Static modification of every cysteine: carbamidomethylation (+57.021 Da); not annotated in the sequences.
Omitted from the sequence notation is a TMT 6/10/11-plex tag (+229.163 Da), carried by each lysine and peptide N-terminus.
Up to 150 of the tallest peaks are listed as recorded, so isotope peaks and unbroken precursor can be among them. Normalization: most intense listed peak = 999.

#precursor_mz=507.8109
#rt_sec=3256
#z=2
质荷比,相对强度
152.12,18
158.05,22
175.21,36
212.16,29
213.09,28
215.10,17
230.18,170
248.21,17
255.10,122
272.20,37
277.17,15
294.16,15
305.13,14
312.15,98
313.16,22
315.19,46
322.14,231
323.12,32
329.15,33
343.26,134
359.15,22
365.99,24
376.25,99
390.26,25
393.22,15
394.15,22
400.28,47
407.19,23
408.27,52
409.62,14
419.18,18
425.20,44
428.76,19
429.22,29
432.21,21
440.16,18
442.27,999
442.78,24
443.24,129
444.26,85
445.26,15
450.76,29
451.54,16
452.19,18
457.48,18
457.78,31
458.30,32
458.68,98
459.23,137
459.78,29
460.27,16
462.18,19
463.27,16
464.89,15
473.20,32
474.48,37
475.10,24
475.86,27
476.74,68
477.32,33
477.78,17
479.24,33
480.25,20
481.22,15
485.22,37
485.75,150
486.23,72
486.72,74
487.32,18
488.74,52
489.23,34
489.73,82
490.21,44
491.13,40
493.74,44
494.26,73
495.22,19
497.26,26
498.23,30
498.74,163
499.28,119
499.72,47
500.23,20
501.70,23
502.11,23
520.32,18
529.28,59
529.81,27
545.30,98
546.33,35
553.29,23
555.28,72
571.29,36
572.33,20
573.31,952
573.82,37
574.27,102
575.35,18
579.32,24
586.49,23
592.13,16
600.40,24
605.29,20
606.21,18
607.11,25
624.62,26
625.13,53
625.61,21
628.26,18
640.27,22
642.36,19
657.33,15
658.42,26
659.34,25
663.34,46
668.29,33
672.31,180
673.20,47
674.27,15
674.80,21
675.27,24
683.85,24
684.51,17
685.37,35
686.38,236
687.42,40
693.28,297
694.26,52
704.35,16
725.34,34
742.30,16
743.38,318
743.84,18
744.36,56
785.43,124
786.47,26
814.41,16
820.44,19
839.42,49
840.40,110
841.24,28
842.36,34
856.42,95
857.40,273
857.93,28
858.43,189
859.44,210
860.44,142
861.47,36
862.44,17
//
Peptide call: LTEIGPR (0.99)
Modified residues: only the fixed ones
Elemental formula: C42[13C]4H80N11[15N]O13
Monoisotopic mass: 1013.6072 Da
Mass error: +0.0 ppm
Matched intensity: 41%
Order not fixed by the main ion series: none
Annotation: y2 = 272.20, y3 = 329.15, y4 = 442.27, y5 = 571.29, y6 = 672.31, b1 = 343.26, b2 = 444.26, b3 = 573.31, b4 = 686.38, b5 = 743.38, b6 = 840.40, y1-NH3 = 158.05, y2-NH3 = 255.10, y3-NH3 = 312.15, y4-NH3 = 425.20, y5-H2O = 553.29, b3-H2O = 555.28, a1 = 315.19, a3 = 545.30, precursor-H2O^2 = 498.74, b2 13C = 445.26, y6 13C = 673.20, b4 13C = 687.42, b6 13C = 841.24

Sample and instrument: Organisms in this study: Homo sapiens and Bos taurus. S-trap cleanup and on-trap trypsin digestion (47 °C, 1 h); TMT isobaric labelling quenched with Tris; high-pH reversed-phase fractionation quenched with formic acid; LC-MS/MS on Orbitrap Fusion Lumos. Recorded for this sample: strain: HEK293T; material: cells. Digest: trypsin. The peptide ions were fragmented by CID; the mass spectrometer was Orbitrap Fusion Lumos. Fragment masses are of low resolution, good to about 0.5 m/z.